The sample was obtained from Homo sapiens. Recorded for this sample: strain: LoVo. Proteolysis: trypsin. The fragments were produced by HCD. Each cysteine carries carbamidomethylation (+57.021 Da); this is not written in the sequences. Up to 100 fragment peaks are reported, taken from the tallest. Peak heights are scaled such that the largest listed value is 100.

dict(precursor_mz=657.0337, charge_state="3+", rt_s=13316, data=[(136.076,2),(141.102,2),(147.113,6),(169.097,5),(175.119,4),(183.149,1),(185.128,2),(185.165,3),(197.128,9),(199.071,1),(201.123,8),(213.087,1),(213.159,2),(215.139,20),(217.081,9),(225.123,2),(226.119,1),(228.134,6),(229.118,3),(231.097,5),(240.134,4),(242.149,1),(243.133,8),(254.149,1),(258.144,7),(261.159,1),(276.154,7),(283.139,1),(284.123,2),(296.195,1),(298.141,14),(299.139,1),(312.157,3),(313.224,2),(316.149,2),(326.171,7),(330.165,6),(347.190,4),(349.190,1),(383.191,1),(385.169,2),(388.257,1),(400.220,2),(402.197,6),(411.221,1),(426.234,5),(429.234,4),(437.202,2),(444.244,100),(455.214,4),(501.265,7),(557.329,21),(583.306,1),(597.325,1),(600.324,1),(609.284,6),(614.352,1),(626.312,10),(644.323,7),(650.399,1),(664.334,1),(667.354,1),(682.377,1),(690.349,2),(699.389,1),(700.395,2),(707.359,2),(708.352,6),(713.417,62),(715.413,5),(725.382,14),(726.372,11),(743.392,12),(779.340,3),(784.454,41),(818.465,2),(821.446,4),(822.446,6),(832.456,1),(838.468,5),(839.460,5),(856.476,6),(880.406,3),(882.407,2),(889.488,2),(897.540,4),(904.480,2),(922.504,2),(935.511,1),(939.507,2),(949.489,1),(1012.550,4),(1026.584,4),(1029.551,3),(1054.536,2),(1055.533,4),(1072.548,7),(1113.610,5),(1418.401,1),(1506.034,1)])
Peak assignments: y1 at 147.113, y2 at 276.154, y3 at 347.190, y4 at 444.244, y5 at 557.329, y7 at 713.417, y8 at 784.454, y9 at 897.540, y11 at 1113.610, b2 at 243.133, b5 at 644.323, b6 at 743.392, b7 at 856.476, b9 at 1072.548, y2-H2O at 258.144, y3-NH3 at 330.165, y4-H2O at 426.234, b2-H2O at 225.123, b3-H2O at 326.171, b4-H2O at 455.214, b5-H2O at 626.312, b6-H2O at 725.382, b6-NH3 at 726.372, b7-H2O at 838.468, b8-H2O at 939.507, b9-H2O at 1054.536, a2 at 215.139, int(PA-CO) at 141.102, int(PA) at 169.097, int(IA) at 185.128, int(VI-CO) at 185.165, int(TD-H2O) at 199.071, int(DI-CO) at 201.123, int(TE-H2O) at 213.087, int(VI) at 213.159, int(TD) at 217.081, int(AGV) at 228.134, int(DI) at 229.118, int(TE) at 231.097, int(IAG) at 242.149, int(PAE) at 298.141, int(EK(+43.01)V) at 400.220, int(TEK(+43.01)) at 402.197, int(IPAE) at 411.221, int(VITD) at 429.234, int(TEK(+43.01)V) at 501.265
Likeliest peptide: EITEK(+43.01)VITDIAGVIPAEK
Certainty: probable
Lower-ranked matches: (+43.01)-EITEKVITDIAGVIPAEK (outside chance)
The fragments leave the site open.
Modified residues: carbamylation on K5
Backbone bonds with an ion: 12 of 17
Protein match: Replication factor C subunit 4 (RFC4, P35249)
Neutral mass: 1968.079 Da
Residues the ladder does not order: E1-I2, T3-K5, T8-D9, G12-V13